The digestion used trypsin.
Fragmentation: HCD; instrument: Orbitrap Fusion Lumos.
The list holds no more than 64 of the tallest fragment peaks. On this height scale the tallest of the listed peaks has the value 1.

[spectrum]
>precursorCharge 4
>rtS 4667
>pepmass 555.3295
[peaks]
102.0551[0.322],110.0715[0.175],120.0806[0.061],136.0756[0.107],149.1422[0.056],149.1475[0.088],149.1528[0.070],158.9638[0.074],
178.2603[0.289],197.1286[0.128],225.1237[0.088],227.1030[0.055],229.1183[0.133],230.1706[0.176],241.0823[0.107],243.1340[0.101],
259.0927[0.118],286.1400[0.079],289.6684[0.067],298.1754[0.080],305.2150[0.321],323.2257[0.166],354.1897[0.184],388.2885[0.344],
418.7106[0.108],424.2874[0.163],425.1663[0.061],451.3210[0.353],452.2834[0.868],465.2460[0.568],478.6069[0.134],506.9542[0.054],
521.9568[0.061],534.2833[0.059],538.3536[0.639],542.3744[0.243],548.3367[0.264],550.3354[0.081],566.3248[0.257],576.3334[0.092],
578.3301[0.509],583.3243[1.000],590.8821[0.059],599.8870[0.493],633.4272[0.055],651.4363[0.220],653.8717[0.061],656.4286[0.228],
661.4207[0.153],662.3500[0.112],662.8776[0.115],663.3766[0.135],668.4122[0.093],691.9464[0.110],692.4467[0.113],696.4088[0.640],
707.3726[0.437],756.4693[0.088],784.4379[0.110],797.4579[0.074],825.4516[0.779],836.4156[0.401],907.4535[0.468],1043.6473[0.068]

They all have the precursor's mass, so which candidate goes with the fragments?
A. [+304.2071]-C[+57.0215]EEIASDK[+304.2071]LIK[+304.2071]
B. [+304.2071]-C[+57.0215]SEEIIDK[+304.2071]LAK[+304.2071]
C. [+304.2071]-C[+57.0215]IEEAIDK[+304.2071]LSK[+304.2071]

C ([+304.2071]-C[+57.0215]IEEAIDK[+304.2071]LSK[+304.2071]). Matched b and y ions: 6 for A, 2 for B and 14 for C.

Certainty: 99%
Matched peaks:
  102.06 imm E
  305.22 whole tag
  451.32 y1
  465.25 b1
  538.35 y2
  542.37 y4²⁺
  550.34 a2
  578.33 b2
  590.88 y5-H2O²⁺
  599.89 y5²⁺
  633.43 y3-H2O
  651.44 y3
  656.43 y6²⁺
  661.42 internal IDK[+304.2071]
  691.95 y7²⁺
  692.45 y7²⁺ M+1
  707.37 b3
  756.47 y8²⁺
  784.44 b8²⁺
  836.42 b4
  907.45 b5